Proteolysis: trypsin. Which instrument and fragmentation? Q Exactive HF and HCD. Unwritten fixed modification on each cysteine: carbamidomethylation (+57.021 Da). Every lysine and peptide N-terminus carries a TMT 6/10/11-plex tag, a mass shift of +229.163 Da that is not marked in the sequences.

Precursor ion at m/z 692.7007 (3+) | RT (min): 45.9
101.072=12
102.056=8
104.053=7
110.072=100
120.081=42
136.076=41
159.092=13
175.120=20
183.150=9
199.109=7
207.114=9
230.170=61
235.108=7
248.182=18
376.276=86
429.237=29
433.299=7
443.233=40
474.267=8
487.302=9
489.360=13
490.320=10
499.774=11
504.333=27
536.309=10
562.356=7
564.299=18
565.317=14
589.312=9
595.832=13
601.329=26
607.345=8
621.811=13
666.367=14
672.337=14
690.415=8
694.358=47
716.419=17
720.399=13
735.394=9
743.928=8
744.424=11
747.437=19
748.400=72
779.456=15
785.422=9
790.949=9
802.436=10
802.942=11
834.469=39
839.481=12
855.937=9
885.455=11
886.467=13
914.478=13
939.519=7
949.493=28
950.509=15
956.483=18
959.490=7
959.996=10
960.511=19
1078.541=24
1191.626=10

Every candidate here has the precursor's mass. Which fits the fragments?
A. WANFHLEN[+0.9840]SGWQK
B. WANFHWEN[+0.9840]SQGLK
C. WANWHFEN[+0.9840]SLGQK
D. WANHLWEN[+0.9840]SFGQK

Candidate A. For the b and y ions, the match counts are 15 for A, 7 for B, 3 for C and 3 for D.

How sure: 0.90
Labelled peaks: 376.276 is y(1), 504.333 is y(2), 690.415 is y(3), 747.437 is y(4), 834.469 is y(5), 949.493 is y(6), 1078.541 is y(7), 1191.626 is y(8), 601.329 is b(3), 748.400 is b(4), 885.455 is b(5), 443.233 is b(5)++, 499.774 is b(6)++, 564.299 is b(7)++, 621.811 is b(8)++, 487.302 is y(2)-NH3, 720.399 is a(4), 101.072 is immonium Q, 102.056 is immonium E, 110.072 is immonium H, 120.081 is immonium F, 159.092 is immonium W, 230.170 is tag ion